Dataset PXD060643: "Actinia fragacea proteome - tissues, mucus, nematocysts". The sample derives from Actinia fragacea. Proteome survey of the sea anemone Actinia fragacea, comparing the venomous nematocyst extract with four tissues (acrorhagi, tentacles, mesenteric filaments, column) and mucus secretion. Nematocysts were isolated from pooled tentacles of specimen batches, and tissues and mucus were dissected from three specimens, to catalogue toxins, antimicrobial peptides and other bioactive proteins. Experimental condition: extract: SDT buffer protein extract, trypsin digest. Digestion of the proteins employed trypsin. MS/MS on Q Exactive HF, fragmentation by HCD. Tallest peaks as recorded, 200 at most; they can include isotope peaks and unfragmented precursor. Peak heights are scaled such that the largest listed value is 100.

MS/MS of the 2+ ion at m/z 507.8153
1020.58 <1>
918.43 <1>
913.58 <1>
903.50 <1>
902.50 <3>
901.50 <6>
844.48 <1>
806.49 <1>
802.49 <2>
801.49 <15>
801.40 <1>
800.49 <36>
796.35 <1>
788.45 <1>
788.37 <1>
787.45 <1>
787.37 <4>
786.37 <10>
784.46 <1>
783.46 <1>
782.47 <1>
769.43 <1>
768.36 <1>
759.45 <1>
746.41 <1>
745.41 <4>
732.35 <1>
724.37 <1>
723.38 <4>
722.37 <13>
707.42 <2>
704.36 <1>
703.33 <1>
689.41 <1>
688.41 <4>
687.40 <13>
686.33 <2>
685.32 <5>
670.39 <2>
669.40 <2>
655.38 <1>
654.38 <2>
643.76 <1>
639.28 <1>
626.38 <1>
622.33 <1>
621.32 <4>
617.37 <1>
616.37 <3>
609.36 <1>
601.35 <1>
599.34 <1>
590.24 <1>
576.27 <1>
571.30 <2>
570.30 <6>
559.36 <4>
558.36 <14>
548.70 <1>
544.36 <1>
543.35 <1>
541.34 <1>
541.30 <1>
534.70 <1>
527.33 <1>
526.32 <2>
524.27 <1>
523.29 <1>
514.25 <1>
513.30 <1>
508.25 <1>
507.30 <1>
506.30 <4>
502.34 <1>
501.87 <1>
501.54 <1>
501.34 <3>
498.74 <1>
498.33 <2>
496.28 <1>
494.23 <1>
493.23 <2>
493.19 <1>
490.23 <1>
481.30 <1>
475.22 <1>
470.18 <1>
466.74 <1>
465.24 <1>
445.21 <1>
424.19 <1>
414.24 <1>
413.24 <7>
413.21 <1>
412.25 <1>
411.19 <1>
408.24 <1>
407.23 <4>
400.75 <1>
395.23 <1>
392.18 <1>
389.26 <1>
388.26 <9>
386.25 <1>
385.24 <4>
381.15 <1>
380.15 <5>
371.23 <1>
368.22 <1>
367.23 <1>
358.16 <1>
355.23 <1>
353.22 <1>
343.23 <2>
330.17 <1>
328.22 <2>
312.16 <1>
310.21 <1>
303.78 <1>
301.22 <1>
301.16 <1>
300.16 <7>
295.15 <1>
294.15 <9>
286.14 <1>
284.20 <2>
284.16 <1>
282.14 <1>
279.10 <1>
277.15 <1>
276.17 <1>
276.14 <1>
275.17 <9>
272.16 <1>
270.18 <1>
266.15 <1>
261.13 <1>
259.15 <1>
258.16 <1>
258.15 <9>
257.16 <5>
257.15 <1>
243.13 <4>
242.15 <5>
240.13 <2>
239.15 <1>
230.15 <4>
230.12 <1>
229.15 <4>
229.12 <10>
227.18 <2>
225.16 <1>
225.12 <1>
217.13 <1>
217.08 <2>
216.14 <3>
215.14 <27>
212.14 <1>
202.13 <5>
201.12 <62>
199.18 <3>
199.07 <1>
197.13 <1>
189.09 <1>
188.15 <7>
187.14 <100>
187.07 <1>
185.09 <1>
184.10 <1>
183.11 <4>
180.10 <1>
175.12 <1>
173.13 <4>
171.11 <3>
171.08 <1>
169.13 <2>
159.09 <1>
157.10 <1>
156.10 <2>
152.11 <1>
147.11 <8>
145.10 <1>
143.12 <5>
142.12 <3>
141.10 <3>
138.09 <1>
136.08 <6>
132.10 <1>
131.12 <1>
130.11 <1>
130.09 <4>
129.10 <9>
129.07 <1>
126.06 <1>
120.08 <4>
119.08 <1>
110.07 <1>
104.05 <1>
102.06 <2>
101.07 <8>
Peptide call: TILEGLLQK 0.99
PTMs: none
Formula: C46H83N11O14
Precursor error: +3.9 ppm
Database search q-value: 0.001
Protein: Serine/threonine-protein kinase Sgk1-like isoform X1 (LOC116294059, A0A6P8HQR3)
Protein positions: 388-396
Precursor neutral mass: 1013.616 Da
Order not shown by the fragments: none
Matched peaks: 101.07 = immonium Q | 102.06 = immonium E | 129.10 = y1-H2O | 130.09 = y1-NH3 | 130.11 = y1-H2O 13C | 143.12 = internal-GL-CO | 147.11 = y1 | 171.11 = internal-GL | 187.07 = internal-EG | 187.14 = a2 | 188.15 = a2 13C | 197.13 = b2-H2O | 199.18 = internal-IL-CO | 215.14 = b2 | 216.14 = b2 13C | 225.12 = internal-LE-H2O | 227.18 = internal-IL | 242.15 = internal-LQ | 243.13 = internal-LE | 257.16 = y2-H2O | 258.15 = y2-NH3 | 258.16 = y2-H2O 13C | 259.15 = y2-NH3 13C | 275.17 = y2 | 276.17 = y2 13C | 282.14 = internal-LEG-H2O | 284.20 = internal-GLL | 300.16 = internal-LEG | 301.16 = internal-LEG 13C | 310.21 = b3-H2O | 328.22 = b3 | 355.23 = internal-LLQ | 371.23 = y3-NH3 | 388.26 = y3 | 389.26 = y3 13C | 400.75 = y7²⁺ | 412.25 = internal-GLLQ | 413.24 = internal-ILEG | 414.24 = internal-ILEG 13C | 496.28 = b5-H2O | 501.34 = y4 | 502.34 = y4 13C | 541.34 = y5-NH3 | 558.36 = y5 | 559.36 = y5 13C | 609.36 = b6-H2O | 669.40 = y6-H2O | 670.39 = y6-H2O 13C | 687.40 = y6 | 688.41 = y6 13C | 689.41 = y6 13C2 | 783.46 = y7-NH3 | 784.46 = y7-NH3 13C | 800.49 = y7 | 801.49 = y7 13C | 802.49 = y7 13C2 | 913.58 = y8